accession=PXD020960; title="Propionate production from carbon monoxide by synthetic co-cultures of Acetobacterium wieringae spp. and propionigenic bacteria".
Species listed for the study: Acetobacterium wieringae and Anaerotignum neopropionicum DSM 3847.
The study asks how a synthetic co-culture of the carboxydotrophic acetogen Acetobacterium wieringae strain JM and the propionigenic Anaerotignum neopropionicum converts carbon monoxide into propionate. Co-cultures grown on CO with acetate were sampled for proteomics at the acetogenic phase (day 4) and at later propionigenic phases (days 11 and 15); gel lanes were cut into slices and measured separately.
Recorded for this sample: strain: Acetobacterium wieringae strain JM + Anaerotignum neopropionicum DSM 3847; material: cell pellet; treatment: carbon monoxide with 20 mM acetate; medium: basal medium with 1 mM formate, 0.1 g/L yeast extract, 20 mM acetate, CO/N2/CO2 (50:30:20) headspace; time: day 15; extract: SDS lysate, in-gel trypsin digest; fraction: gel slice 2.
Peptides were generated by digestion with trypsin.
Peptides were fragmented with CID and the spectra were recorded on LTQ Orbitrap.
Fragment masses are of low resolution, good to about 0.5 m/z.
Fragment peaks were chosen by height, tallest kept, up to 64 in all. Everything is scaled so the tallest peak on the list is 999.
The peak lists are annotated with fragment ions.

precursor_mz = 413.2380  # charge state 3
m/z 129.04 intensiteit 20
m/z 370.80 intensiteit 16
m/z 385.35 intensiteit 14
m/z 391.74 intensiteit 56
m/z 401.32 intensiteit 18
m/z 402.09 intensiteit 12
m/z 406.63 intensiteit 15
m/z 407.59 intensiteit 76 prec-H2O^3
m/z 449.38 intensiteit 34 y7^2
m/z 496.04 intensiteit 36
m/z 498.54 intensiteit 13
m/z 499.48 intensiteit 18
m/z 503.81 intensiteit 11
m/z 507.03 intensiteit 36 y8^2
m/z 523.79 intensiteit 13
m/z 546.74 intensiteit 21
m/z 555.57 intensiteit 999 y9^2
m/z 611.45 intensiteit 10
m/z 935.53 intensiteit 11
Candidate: KPDRLENPIR [very strong, 99%]
Formula: C53H92N18O16
Calculated monoisotopic mass: 1236.6939 Da
Precursor mass error: -1.4 ppm
Backbone bonds with an ion: 3 of 9
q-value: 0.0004
Precursor neutral mass: 1236.692 Da
Order not shown by the fragments: R4-R10